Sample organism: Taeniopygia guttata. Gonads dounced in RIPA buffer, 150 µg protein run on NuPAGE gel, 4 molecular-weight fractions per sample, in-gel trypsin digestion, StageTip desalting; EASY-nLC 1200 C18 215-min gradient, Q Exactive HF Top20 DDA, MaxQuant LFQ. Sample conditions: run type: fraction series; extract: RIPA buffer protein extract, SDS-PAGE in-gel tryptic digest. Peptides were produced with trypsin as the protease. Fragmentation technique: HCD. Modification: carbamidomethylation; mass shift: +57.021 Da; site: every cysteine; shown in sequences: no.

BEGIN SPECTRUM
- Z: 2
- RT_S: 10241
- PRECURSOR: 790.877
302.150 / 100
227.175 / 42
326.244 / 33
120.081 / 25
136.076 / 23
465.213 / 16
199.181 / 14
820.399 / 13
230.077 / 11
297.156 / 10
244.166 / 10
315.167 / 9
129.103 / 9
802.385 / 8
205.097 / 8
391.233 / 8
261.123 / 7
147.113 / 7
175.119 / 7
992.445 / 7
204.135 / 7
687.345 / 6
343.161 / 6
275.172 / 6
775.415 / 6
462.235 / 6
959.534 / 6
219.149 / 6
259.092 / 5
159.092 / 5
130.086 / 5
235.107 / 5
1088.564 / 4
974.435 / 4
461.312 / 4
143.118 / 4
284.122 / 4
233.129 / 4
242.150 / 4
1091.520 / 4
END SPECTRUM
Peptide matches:
1. EEAYEAICQLVAGK | probable
Intensity explained: 16%; Bonds covered: 6 of 13; From protein: Tubulin polymerization-promoting protein family member 3 (TPPP3, H0Z5T1); Location: 186-199; Protein's organism: Taeniopygia guttata; Measured neutral mass: 1579.739 Da
Interpreted peaks: 129.10 -> y1-18; 130.09 -> y1-17; 136.08 -> imm Y; 147.11 -> y1; 204.14 -> y2; 259.09 -> b2; 275.17 -> y3; 775.42 -> y7; 959.53 -> y9